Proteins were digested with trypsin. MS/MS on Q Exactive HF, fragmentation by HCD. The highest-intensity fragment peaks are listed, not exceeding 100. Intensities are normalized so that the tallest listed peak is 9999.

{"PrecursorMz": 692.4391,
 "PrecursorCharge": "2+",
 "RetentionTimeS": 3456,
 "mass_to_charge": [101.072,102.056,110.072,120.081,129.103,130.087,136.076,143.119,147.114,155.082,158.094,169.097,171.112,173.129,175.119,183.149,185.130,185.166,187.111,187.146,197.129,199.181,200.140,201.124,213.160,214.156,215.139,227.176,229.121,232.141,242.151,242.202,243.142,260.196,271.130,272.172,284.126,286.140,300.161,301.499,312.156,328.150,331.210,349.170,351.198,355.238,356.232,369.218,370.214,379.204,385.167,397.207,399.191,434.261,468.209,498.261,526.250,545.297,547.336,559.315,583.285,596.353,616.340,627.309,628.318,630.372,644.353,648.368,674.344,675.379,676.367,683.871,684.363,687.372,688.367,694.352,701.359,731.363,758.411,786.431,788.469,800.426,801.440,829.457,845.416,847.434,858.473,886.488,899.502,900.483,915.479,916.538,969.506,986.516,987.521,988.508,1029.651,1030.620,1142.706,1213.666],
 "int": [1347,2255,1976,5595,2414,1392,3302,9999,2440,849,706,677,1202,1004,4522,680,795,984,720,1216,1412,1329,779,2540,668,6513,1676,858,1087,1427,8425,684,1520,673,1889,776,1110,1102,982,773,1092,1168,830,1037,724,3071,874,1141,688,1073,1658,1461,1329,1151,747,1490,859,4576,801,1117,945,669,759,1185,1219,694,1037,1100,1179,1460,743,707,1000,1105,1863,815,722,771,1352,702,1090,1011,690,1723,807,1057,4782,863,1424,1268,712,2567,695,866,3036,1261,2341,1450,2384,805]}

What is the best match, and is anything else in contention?
(cam)-LALIQLQISSIK (probable)

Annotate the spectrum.
- 101.072: imm(Q)
- 129.103: y_1-H2O
- 130.087: y_1-NH3
- 143.119: a_1
- 147.114: y_1
- 171.112: b_1
- 214.156: a_2
- 242.151: b_2
- 260.196: y_2
- 355.238: b_3
- 434.261: y_4
- 547.336: y_5
- 899.502: y_8-NH3
- 916.538: y_8
- 1029.651: y_9
- 1142.706: y_10

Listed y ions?
y1, y2, y4, y5, y8, y9 and y10.

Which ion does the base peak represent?
The ion a_1 gives the peak at m/z 143.119; it corresponds to the first residue (L), charge 1+, minus CO.